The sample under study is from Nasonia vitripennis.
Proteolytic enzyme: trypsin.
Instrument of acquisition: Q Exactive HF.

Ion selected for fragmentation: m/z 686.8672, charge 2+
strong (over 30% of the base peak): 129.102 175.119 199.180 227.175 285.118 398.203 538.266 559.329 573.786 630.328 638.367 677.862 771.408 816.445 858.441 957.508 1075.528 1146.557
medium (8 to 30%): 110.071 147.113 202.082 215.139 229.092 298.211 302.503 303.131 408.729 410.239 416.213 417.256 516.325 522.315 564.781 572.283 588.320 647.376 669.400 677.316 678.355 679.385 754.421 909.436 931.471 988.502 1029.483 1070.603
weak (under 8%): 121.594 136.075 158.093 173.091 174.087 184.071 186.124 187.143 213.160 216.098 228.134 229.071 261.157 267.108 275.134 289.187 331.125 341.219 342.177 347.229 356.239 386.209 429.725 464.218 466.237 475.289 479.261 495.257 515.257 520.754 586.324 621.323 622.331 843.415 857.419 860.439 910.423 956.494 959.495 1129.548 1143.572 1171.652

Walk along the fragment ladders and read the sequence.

In neutral form, the 2+ precursor at m/z 686.8672 has a mass of 1371.720 Da.

The y-ion series, read from the C-terminus, with a start of 19.018 (water plus a proton):
y1 175.119: +156.101 = R
y3 417.256: +242.137 = a gap consistent with E + L/I, or K + N
y4 516.325: +99.069 = V
y5 679.385: +163.060 = Y
y6 816.445: +137.060 = H
y7 931.471: +115.026 = D
y8 988.502: +57.031 = G
y9 1075.528: +87.026 = S
y10 1146.557: +71.029 = A
Gap from the last y ion to MH+: 226.17 = maybe L/I + L/I

b ladder as read from the N-terminus, with a proton (1.007) as the base:
b2 227.175: +226.168 = maybe L/I + L/I
b3 298.211: +71.036 = A
b? 857.419: +559.208 = an unread stretch
b? 956.494: +99.075 = V
How far from the last b ion to MH+ minus water? 398.22 = an unread stretch

So far the sequence reads (226.168 Da)ASGDHYV(242.137 Da)R, with masses in place of the unread parts.

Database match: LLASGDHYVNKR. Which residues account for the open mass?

The gap of 226.168 is LL, calculated 226.168.
The gap of 242.137 is NK, calculated 242.138.
Total: 1371.726 Da calculated, 1371.720 Da from the precursor.

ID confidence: 0.99
Labelled peaks:
ion	m/z
immonium H	110.071
immonium Y	136.075
y1-NH3	158.093
y1	175.119
a2	199.180
internal ASG	216.098
b2	227.175
b3	298.211
internal ASGD	331.125
y6^2	408.729
y3	417.256
y7^2	466.237
y4	516.325
y9^2	538.266
y10-H2O^2	564.781
y10^2	573.786
y11-H2O^2	621.323
y11^2	630.328
prec-H2O^2	677.862
prec-NH3^2	678.355
y5	679.385
y6	816.445
b8	857.419
y7	931.471
b9	956.494
y8	988.502
y9	1075.528
y10-NH3	1129.548
y10	1146.557